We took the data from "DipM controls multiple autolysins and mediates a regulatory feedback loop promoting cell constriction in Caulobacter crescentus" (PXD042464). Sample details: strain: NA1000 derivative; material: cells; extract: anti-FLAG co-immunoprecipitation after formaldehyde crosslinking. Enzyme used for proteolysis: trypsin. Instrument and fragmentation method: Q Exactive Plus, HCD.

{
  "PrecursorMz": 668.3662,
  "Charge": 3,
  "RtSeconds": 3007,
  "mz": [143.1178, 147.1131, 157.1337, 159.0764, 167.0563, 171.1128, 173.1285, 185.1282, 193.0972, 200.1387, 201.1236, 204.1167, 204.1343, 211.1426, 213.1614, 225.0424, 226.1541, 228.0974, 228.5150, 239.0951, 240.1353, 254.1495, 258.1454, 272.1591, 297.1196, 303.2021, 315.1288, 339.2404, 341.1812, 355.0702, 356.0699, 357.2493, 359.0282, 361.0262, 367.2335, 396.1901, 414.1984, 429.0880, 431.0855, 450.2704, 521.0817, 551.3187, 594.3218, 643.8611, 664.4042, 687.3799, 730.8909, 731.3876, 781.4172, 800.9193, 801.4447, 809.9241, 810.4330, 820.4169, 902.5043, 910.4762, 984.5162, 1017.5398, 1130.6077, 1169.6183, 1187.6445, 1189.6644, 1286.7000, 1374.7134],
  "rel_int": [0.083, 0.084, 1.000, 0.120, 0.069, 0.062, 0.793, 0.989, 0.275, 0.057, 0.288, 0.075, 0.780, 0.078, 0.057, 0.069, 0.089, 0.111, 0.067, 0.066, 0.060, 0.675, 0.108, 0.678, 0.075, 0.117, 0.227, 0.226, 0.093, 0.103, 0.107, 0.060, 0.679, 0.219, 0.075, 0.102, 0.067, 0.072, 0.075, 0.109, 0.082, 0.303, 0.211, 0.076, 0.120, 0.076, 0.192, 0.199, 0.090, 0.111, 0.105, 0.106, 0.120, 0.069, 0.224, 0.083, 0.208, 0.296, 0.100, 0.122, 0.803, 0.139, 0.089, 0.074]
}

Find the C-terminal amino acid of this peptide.
Lysine (K)

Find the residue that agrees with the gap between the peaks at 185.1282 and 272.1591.
The observed gap, 87.0309, agrees with the residue mass of serine (S), 87.0320.

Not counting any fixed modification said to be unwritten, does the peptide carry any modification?
No.

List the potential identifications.
LASLGTSSVGLDTHLTFVGK 99%

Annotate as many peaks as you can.
143.1178: internal LG-CO | 147.1131: y1 | 157.1337: a2 | 159.0764: internal AS | 171.1128: internal LG | 173.1285: internal SL-CO | 185.1282: b2 | 201.1236: internal SL | 204.1343: y2 | 240.1353: internal SLG-H2O | 254.1495: b3-H2O | 258.1454: internal SLG | 272.1591: b3 | 303.2021: y3 | 367.2335: b4-H2O | 450.2704: y4 | 551.3187: y5 | 594.3218: y11 2+ | 643.8611: y12 2+ | 664.4042: y6 | 687.3799: y13 2+ | 730.8909: y14 2+ | 731.3876: y14 2+ M+1 | 781.4172: y15 2+ | 800.9193: y16-H2O 2+ | 809.9241: y16 2+ | 810.4330: y16 2+ M+1 | 902.5043: y8 | 1017.5398: y9 | 1130.6077: y10 | 1169.6183: y11-H2O | 1187.6445: y11 | 1286.7000: y12

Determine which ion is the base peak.
m/z 157.1337 is labelled a2, which refers to the first 2 residues (LA), charge 1+, minus CO.

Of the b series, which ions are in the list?
b2 and b3.

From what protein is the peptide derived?
Flagellin FljK (fljK, P18913), residues 201 to 220.

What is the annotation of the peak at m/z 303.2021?
The ion observed at m/z 303.2021 is y3. It represents the last 3 residues (VGK), charge 1+.